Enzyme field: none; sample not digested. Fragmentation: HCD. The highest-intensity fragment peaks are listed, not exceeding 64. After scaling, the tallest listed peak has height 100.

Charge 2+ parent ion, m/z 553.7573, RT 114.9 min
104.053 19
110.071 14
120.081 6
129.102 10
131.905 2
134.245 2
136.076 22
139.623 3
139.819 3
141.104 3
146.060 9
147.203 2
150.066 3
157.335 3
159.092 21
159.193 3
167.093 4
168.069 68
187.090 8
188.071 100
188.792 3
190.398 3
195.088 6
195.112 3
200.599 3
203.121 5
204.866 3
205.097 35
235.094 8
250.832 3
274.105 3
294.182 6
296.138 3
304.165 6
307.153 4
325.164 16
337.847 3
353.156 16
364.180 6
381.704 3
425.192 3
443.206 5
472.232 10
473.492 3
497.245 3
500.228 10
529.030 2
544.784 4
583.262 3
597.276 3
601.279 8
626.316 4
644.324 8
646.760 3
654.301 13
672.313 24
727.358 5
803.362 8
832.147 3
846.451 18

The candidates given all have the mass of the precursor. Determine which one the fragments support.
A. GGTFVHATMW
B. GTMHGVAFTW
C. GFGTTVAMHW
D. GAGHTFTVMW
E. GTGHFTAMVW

Choice E (GTGHFTAMVW). b and y ions matched: 1 for A, 3 for B, 1 for C, 2 for D and 7 for E.

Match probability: 99%
What each peak is:
- imm. M, 104.053
- imm. H, 110.071
- imm. F, 120.081
- imm. W, 159.092
- y1+, 205.097
- TGH internal, 296.138
- y2+, 304.165
- a4+, 325.164
- b4+, 353.156
- TGHF internal, 443.206
- a5+, 472.232
- b5+, 500.228
- b6-H2O+, 583.262
- b6+, 601.279
- b7-H2O+, 654.301
- b7+, 672.313
- b8+, 803.362